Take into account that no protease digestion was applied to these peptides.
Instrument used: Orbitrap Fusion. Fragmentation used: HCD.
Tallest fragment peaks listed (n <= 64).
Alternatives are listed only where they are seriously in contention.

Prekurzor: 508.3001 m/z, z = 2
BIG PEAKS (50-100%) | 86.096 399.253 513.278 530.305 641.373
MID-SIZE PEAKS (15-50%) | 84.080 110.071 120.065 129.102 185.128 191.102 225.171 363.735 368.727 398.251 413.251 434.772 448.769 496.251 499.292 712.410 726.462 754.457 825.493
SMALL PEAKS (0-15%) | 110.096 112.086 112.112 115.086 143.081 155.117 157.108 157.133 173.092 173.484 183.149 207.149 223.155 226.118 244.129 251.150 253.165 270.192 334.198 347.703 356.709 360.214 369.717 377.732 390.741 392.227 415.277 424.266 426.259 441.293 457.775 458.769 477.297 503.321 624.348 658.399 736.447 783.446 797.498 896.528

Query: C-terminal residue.
Threonine [T].

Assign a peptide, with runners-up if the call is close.
RLQDKLAAT (very high, 99%)

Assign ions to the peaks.
b4 = 513.278 | imm(L/I) = 86.096 | b5 = 641.373 | b6-18^2+ = 368.727 | imm(K-17) = 84.080 | b7^2+ = 413.251 | b6 = 754.457 | y1 = 120.065 | b8^2+ = 448.769 | b4-17 = 496.251 | b3 = 398.251 | b7 = 825.493 | y2 = 191.102 | precursor-18^2+ = 499.292 | a6 = 726.462 | int(LA) = 185.128 | int(AA-28) = 115.086 | b6^2+ = 377.732 | y3-18 = 244.129 | int(LA-28) = 157.133 | int(AA) = 143.081 | y2-18 = 173.092 | a7 = 797.498 | imm(R-17) = 112.086 | b5-17 = 624.348 | b2-17 = 253.165 | b2 = 270.192 | b6-18 = 736.447 | b8 = 896.528 | y5 = 503.321

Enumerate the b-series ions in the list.
b2, b3, b4, b5, b6, b7 and b8.

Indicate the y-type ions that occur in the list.
y1, y2 and y5.

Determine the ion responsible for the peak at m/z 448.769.
m/z 448.769: b8^2+, the first 8 residues (RLQDKLAA), charge 2+.

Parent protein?
Mitoregulin (MTLN, Q8NCU8), residues 41 to 49.